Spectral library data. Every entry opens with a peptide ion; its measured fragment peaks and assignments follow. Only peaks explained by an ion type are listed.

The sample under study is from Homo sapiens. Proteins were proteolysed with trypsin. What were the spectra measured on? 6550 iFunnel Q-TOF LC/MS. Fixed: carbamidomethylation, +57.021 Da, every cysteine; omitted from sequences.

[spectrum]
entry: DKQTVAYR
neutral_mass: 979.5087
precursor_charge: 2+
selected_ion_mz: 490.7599
mz;RelativeIntensity;ion
136.075;23;imm. Y
201.121;21;internal TV
226.117;100;b2-H2O+
244.126;48;b2+
409.216;17;y3+
424.727;26;y7-NH3++
433.246;26;y7++
433.747;26;y7++ isotope
456.207;18;b4-NH3+
481.753;60;parent-H2O++
572.294;22;b5+
609.327;31;y5+
643.332;19;b6+
737.388;63;y6+
806.413;26;b7+
Certainty: 99%

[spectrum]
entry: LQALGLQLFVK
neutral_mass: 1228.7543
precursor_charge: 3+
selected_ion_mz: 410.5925
mz;RelativeIntensity;ion
101.070;100;imm. Q
120.079;17;imm. F
147.112;18;y1+
197.127;22;y3++
214.152;15;a2+
242.148;24;b2+
261.157;19;internal LF
313.185;36;b3+
370.207;36;internal QALG
393.248;41;y3+
455.293;26;a5+
465.276;15;b5-H2O+
466.264;36;b5-NH3+
483.290;64;b5+
506.334;76;y4+
596.374;19;b6+
617.364;43;y5-NH3+
634.391;37;y5+
Certainty: 99%

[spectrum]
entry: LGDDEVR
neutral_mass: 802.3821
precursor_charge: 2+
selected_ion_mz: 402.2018
mz;RelativeIntensity;ion
143.120;7;a2+
171.110;34;b2+
274.188;20;y2+
286.141;16;b3+
512.195;8;b5-H2O+
633.282;31;y5+
690.304;100;y6+
Certainty: 85%

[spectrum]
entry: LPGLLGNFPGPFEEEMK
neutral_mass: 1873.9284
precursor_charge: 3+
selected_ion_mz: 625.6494
mz;RelativeIntensity;ion
120.080;79;imm. F
278.151;16;y2+
388.135;17;internal EEE
455.202;100;y7++
494.334;18;b5+
532.237;80;y9++
536.238;17;y4+
648.367;17;b7-NH3+
665.393;55;b7+
795.884;12;y14-NH3++
812.348;15;y6+
812.463;76;b8+
909.398;41;y7+
966.413;44;y8+
966.541;26;b10+
1063.474;25;y9+
Certainty: 98%